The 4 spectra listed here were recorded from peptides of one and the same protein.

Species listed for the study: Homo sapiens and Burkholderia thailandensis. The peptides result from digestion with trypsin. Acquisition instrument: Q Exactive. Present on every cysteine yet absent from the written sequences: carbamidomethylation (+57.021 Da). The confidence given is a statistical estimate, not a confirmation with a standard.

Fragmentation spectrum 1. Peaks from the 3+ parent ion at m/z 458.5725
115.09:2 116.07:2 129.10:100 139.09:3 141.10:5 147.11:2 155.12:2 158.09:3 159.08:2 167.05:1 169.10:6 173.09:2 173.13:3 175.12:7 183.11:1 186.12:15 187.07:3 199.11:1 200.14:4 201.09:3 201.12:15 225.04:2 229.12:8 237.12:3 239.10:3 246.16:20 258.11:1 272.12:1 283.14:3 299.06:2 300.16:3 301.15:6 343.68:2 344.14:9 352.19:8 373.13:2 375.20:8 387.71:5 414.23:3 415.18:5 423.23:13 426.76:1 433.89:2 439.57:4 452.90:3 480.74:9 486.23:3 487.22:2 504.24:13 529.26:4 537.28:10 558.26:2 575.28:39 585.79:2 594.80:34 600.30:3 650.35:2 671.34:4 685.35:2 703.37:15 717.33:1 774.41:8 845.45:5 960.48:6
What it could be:
1. GKDLDAAKAEEAR (confidence 0.99)
What each peak is: 158.09 is y1-NH3, 159.08 is int. DA-CO, 169.10 is b2-NH3, 173.09 is int. AE-CO, 175.12 is y1, 186.12 is b2, 187.07 is int. DA, 199.11 is b4-NH3++, 200.14 is int. AK, 201.09 is int. AE, 201.12 is int. DL-CO, 229.12 is int. DL, 246.16 is y2, 258.11 is int. DAA, 283.14 is b3-H2O, 300.16 is int. LDA, 301.15 is b3, 343.68 is y6-NH3++, 344.14 is int. DLD, 352.19 is y6++, 375.20 is y3, 387.71 is y7++, 414.23 is b4, 415.18 is int. DLDA, 423.23 is y8++, 439.57 is y12+++, 452.90 is precursor-NH3+++, 480.74 is y9++, 504.24 is y4, 529.26 is b5, 537.28 is y10++, 558.26 is y5-NH3, 575.28 is y5, 585.79 is y11-H2O++, 594.80 is y11++, 600.30 is b6, 671.34 is b7, 703.37 is y6, 774.41 is y7, 845.45 is y8, 960.48 is y9

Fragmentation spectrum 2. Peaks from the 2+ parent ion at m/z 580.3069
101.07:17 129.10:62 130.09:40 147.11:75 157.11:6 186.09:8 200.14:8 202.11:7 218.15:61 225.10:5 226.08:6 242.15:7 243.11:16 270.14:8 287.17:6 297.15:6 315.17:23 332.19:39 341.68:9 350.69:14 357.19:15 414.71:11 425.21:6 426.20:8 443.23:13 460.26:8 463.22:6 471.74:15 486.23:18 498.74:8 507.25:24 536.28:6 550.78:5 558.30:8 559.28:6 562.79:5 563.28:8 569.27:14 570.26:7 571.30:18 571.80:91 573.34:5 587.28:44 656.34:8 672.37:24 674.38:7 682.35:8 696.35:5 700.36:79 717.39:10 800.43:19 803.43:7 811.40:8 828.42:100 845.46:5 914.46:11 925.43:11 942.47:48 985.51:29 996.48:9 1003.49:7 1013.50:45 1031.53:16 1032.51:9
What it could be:
1. RAEETLQNAK (confidence 0.99)
What each peak is: 101.07 is Imm-Q, 129.10 is y1-H2O, 130.09 is y1-NH3, 147.11 is y1, 186.09 is int. NA, 200.14 is y2-H2O, 218.15 is y2, 242.15 is int. LQ, 243.11 is int. QN, 287.17 is y5++, 315.17 is y3-NH3, 332.19 is y3, 341.68 is b6-H2O++, 350.69 is b6++, 357.19 is b3, 414.71 is b7++, 443.23 is y4-NH3, 460.26 is y4, 463.22 is b8-NH3++, 471.74 is b8++, 486.23 is b4, 498.74 is b9-NH3++, 507.25 is b9++, 559.28 is a5, 569.27 is b5-H2O, 570.26 is b5-NH3, 571.30 is precursor-H2O++, 571.80 is precursor-NH3++, 573.34 is y5, 587.28 is b5, 672.37 is a6, 674.38 is y6, 682.35 is b6-H2O, 700.36 is b6, 800.43 is a7, 803.43 is y7, 811.40 is b7-NH3, 828.42 is b7, 914.46 is y8-H2O, 925.43 is b8-NH3, 942.47 is b8, 985.51 is y9-H2O, 996.48 is b9-NH3, 1013.50 is b9

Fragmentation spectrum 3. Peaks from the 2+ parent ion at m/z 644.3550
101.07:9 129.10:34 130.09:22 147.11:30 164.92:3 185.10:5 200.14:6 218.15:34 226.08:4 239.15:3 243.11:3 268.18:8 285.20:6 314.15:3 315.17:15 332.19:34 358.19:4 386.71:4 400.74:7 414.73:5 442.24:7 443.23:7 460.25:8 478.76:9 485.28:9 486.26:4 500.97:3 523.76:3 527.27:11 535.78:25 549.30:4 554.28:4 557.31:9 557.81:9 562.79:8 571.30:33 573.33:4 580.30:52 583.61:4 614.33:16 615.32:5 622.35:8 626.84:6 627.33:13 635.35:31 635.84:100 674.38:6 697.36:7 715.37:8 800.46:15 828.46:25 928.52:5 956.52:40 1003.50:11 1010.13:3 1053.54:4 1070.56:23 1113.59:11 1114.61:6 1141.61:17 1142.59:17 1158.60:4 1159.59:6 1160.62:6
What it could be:
1. KRAEETLQNAK (confidence 0.99)
What each peak is: 101.07 is Imm-Q, 129.10 is y1-H2O, 130.09 is y1-NH3, 147.11 is y1, 200.14 is y2-H2O, 218.15 is y2, 243.11 is int. QN, 268.18 is b2-NH3, 285.20 is b2, 314.15 is int. QNA, 315.17 is y3-NH3, 332.19 is y3, 358.19 is b6++, 414.73 is b7++, 442.24 is y4-H2O, 443.23 is y4-NH3, 460.25 is y4, 478.76 is b8++, 485.28 is b4, 527.27 is b9-NH3++, 535.78 is b9++, 562.79 is b10-NH3++, 571.30 is b10++, 573.33 is y5, 580.30 is y10++, 614.33 is b5, 635.35 is precursor-H2O++, 635.84 is precursor-NH3++, 674.38 is y6, 697.36 is b6-H2O, 715.37 is b6, 800.46 is a7, 828.46 is b7, 928.52 is a8, 956.52 is b8, 1003.50 is y9, 1053.54 is b9-NH3, 1070.56 is b9, 1141.61 is b10, 1142.59 is y10-NH3, 1159.59 is y10

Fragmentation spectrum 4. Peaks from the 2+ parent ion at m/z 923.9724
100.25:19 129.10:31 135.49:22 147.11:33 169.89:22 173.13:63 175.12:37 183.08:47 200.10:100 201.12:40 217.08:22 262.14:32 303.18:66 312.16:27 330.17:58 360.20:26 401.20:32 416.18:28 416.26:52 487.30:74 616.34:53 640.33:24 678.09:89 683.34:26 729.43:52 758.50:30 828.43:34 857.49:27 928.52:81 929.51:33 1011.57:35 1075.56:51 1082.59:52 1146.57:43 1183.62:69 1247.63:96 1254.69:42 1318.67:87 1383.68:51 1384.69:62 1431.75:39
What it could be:
1. AQSELATAM(ox)AQLEAIQR (confidence 0.99)
What each peak is: 175.12 is y1, 183.08 is b2-NH3, 200.10 is b2, 217.08 is int. SE, 303.18 is y2, 312.16 is int. SEL-H2O, 330.17 is int. SEL, 401.20 is int. SELA, 416.18 is b4, 416.26 is y3, 487.30 is y4, 616.34 is y5, 683.34 is b7-H2O, 729.43 is y6, 857.49 is y7, 928.52 is y8, 1011.57 is y9-CH4SO, 1075.56 is y9, 1082.59 is y10-CH4SO, 1146.57 is y10, 1247.63 is y11, 1318.67 is y12, 1431.75 is y13

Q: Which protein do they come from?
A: ATP synthase epsilon chain (atpC, Q2STF0, Burkholderia thailandensis).

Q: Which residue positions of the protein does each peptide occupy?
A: GKDLDAAKAEEAR (86-98), KRAEETLQNAK (99-109), RAEETLQNAK (100-109), AQSELATAMAQLEAIQR (117-133).

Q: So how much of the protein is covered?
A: The sequence coverage is 41 of 141 residues, equal to 29%.